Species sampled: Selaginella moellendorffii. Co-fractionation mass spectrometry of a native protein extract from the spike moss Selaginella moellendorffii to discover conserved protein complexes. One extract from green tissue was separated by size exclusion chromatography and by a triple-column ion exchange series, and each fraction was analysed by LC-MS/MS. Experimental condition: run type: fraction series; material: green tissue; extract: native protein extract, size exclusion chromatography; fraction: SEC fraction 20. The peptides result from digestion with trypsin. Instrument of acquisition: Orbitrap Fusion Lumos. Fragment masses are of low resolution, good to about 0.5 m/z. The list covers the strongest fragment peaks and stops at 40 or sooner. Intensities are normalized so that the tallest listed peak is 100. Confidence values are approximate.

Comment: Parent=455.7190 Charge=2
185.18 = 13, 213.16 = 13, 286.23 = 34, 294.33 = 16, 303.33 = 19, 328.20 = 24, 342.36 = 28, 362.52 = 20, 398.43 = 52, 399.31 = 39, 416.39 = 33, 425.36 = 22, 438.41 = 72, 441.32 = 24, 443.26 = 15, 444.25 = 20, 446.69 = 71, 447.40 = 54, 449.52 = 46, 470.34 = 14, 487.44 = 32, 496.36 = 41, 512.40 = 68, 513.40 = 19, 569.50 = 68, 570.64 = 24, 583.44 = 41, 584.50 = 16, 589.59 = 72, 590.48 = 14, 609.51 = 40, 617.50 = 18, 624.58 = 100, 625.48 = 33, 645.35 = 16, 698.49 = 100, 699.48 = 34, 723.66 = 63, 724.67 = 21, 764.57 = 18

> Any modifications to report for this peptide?
Negative.

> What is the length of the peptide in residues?
Residue count: 8.

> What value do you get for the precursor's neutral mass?
M = (m/z − 1.00728) × 2 = 909.423 Da.

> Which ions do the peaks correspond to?
  294.33 y2
  441.32 y3
  512.40 y4
  583.44 y5
  698.49 y6
  398.43 y7(2+)
  213.16 b2
  328.20 b3
  470.34 b5
  617.50 b6
  764.57 b7
  185.18 a2
  446.69 precursor-H2O(2+)
  513.40 y4 M+1
  584.50 y5 M+1
  699.48 y6 M+1

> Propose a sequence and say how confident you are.
DPDAAFFK (high)

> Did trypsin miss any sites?
There are none.